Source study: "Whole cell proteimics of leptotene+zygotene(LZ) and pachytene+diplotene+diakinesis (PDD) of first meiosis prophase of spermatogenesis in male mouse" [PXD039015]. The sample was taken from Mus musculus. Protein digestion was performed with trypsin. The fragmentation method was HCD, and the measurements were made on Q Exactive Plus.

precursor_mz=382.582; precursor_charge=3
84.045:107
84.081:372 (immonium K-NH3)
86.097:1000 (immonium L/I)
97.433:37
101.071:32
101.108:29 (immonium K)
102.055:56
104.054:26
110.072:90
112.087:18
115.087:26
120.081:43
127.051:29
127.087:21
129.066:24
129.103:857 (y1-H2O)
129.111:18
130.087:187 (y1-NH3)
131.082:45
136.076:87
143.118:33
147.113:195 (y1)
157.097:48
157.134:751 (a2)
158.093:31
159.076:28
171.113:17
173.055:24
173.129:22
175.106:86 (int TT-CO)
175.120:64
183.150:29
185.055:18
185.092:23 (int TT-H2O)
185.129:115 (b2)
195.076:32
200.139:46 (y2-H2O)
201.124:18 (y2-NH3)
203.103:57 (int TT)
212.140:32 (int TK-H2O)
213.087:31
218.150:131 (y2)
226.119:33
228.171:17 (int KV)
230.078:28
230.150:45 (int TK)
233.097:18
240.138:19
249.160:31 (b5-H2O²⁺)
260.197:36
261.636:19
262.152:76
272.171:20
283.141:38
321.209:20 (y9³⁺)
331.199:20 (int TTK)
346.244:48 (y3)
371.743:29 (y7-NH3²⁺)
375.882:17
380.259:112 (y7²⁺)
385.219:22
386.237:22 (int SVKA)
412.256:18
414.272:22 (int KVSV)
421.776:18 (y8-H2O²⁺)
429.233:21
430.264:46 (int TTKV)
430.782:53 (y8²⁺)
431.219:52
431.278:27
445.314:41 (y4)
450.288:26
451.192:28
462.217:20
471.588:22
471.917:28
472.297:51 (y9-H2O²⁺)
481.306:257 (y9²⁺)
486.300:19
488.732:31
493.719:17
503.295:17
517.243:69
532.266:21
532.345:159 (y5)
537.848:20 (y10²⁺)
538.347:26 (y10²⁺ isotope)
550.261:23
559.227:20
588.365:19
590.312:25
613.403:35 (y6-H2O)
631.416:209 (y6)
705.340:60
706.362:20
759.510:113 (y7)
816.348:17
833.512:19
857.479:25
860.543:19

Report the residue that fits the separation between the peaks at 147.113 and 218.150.
Observed 71.037, residue mass 71.037, matched to alanine (A).

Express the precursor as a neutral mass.
1144.724 Da, which is the difference m/z − 1.00728 multiplied by 3.

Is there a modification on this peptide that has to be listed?
Negative.

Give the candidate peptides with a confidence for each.
- AITTKVSVKAK: confident